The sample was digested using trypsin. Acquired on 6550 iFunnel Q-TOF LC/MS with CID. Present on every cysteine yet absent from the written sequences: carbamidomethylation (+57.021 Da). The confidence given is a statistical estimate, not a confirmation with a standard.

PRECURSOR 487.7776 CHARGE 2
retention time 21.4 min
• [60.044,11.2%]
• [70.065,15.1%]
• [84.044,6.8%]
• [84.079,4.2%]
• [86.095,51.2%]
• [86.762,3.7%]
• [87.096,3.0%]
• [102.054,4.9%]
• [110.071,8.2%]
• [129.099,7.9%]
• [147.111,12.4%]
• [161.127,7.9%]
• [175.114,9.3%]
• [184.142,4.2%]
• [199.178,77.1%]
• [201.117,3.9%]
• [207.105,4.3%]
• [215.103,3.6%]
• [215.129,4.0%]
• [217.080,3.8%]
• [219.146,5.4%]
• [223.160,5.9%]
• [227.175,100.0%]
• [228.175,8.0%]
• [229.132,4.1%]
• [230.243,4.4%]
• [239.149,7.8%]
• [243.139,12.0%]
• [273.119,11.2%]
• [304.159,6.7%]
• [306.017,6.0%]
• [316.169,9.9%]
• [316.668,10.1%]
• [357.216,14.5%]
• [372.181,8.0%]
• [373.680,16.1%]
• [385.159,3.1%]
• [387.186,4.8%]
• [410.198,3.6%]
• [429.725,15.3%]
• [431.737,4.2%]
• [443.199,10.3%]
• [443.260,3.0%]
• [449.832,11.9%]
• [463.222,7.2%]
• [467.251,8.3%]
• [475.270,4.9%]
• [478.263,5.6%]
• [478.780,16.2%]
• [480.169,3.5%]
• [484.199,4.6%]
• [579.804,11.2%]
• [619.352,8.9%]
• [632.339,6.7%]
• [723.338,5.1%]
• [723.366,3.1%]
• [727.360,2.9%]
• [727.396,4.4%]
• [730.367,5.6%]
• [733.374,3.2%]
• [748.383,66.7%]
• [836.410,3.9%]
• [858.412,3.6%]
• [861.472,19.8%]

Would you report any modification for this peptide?
No reportable modification.

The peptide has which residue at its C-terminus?
The residue is lysine (K).

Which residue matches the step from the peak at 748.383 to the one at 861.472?
Difference 113.089, in line with leucine or isoleucine (L/I) (residue mass 113.084).

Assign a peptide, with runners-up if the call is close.
LLESGQVTK
Assignment confidence: fairly confident

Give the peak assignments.
  60.044 immonium S
  84.044 immonium E-H2O
  86.095 immonium L/I
  102.054 immonium E
  147.111 y1
  199.178 a2
  217.080 internal ES
  227.175 b2
  273.119 internal SGQ
  387.186 internal LESG
  478.780 prec-H2O++
  619.352 y6
  727.396 b7
  730.367 y7-H2O
  748.383 y7
  861.472 y8